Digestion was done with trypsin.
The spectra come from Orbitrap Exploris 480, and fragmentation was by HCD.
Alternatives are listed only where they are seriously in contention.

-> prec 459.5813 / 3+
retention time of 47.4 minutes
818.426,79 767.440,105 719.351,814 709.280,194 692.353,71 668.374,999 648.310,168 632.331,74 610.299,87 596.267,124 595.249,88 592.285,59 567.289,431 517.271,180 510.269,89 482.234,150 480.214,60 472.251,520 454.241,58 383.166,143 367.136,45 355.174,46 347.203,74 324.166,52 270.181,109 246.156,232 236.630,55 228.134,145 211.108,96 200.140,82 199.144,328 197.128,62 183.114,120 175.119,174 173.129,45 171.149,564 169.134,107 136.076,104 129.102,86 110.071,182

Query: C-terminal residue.
Residue: arginine (R).

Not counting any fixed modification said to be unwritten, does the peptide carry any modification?
No, nothing to report.

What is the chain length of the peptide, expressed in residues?
Peptide length = 13 residues.

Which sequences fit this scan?
  LNSASHVPVPEAR, probability 0.99

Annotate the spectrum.
Imm-H	110.071
y1	175.119
a2	200.140
b2-NH3	211.108
b2	228.134
y4++	236.630
y2	246.156
internal-SHV	324.166
internal-SASH	383.166
y4-H2O	454.241
y4	472.251
b6-H2O	592.285
b6	610.299
y12++	632.331
y6	668.374
y7	767.440
Probable co-eluting peptide: VVAMGEGVR, 2+, precursor 459.25. Ions: b2 199.144, b3 270.181, y5 517.271, y6 648.310, y7 719.351, y8 818.426